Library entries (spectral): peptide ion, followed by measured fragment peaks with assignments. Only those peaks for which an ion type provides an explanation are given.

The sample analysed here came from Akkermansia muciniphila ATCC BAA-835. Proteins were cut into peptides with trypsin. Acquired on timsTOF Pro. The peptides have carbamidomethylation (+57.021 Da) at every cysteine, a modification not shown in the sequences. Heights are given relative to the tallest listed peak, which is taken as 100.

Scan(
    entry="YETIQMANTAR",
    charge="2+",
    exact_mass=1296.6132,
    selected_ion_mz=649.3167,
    mz=np.array([246.158,265.118,293.114,343.198,347.203,376.149,394.160,444.219,461.245,472.236,479.248,489.233,507.244,515.256,532.282,607.305,617.290,635.301,646.298,663.322,748.330,766.341,773.372,774.357,791.380,837.380,887.437,904.463,988.485,1005.512,1116.542,1134.555,1297.617]),
    RelativeIntensity=np.array([1,15,21,4,3,15,27,1,13,2,6,11,7,1,28,1,4,7,1,52,2,4,4,9,100,1,2,24,5,41,3,6,31]),
    ann=["y_2","a_2","b_2","int(TIQ)","y_3","b_3-H2O","b_3","y_4-NH3","y_4","int(ETIQ)","a_4","b_4-H2O","b_4","y_5-NH3","y_5","a_5","b_5-H2O","b_5","y_6-NH3","y_6","b_6-H2O","b_6","y_7-H2O","y_7-NH3","y_7","b_7","y_8-NH3","y_8","y_9-NH3","y_9","y_10-H2O","y_10","precursor"]
)
Probability: 0.90

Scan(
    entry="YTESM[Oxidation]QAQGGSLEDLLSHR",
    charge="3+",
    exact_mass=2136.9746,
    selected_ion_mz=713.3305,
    mz=np.array([237.124,265.116,376.151,394.163,399.207,434.169,512.291,563.798,610.217,628.225,691.854,740.401,747.369,756.282,827.321,869.440,955.376,982.531,994.391,1051.398,1069.562,1156.450,1183.609,1293.638,1311.663,1382.700,1510.756,1726.810,1744.828,1855.851,1873.863,1956.879,1974.914,2137.974]),
    RelativeIntensity=np.array([5,3,6,5,10,2,10,2,4,4,5,18,3,2,3,8,4,3,2,2,5,3,2,4,11,10,10,4,23,14,33,3,22,100]),
    ann=["a_2","b_2","b_3-H2O","b_3","y_3","int(SM[Oxidation]QA)","y_4","y_10++","b_5-H2O","b_5","y_13++","y_6","y_14-NH3++","b_6","b_7","y_7","b_8","y_8","b_9-H2O","b_10-H2O","y_9","b_11","y_11","y_12-H2O","y_12","y_13","y_14","y_16-H2O","y_16","y_17-H2O","y_17","y_18-H2O","y_18","precursor"]
)
Probability: 0.99

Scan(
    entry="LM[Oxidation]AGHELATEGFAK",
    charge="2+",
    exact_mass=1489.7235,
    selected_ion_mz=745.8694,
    mz=np.array([261.128,526.238,551.778,563.753,615.803,634.320,655.282,689.324,689.823,737.367,836.451,839.395,965.492,1126.508]),
    RelativeIntensity=np.array([29,78,42,35,83,21,100,56,67,48,33,70,45,40]),
    ann=["b_2","b_5","y_10++","b_11++","y_12++","y_6-H2O","b_6","y_13++","y_13++ iso1","precursor-NH3++","y_8","b_8","y_9","b_11"]
)
Probability: 0.99